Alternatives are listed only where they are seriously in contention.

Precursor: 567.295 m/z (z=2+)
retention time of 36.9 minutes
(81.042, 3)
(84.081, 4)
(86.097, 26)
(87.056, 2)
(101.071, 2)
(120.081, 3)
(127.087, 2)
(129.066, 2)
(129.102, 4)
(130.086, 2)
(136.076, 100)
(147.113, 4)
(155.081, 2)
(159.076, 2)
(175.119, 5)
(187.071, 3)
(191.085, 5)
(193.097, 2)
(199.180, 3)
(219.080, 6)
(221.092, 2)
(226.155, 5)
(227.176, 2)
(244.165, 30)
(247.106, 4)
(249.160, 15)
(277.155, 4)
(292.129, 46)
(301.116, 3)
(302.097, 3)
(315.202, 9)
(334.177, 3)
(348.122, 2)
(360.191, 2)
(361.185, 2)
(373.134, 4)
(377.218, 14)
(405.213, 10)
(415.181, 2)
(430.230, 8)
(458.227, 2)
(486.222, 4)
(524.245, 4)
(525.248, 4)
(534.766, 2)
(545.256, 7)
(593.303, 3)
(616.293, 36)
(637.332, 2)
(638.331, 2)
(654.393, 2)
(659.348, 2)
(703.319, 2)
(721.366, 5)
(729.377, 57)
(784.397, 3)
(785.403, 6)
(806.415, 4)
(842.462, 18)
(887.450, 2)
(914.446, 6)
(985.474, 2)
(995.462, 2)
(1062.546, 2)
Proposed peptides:
1) AGYIIADDAPK (prob. 0.99)
Chemical formula: C51H80N12O17
Calculated mass: 1132.5764 Da
Matched intensity: 81%
Bond coverage: 10 of 10
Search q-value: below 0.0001
Species: Paracoccus denitrificans
Order not fixed by the main ion series: none
Peak labels:
  147.113 y1
  244.165 y2
  315.202 y3
  430.230 y4
  545.256 y5
  616.293 y6
  729.377 y7
  842.462 y8
  1062.546 y10
  129.066 b2
  292.129 b3
  405.213 b4
  129.102 y1-H2O
  130.086 y1-NH3
  226.155 y2-H2O
  101.071 a2
  377.218 a4
  159.076 int AD-CO
  187.071 int AD
  193.097 int GY-CO
  199.180 int II-CO
  221.092 int GY
  227.176 int II
  249.160 int YI-CO
  277.155 int YI
  302.097 int ADD
  334.177 int GYI
  373.134 int ADDA
  415.181 int IADD
  84.081 Imm-K-NH3
  86.097 Imm-L/I
  136.076 Imm-Y
Probable second peptide in the scan: M[Oxidation]AEFIYGER/2 at m/z 566.26, with y1 175.119, b2 219.080, b3 348.122, y3 361.185, y4 524.245, y5 637.332, y6 784.397

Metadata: The specimen is from Paracoccus denitrificans SD1. The sample: material: cells. enzyme=trypsin. Spectra were recorded on Orbitrap Exploris 480 using HCD fragmentation.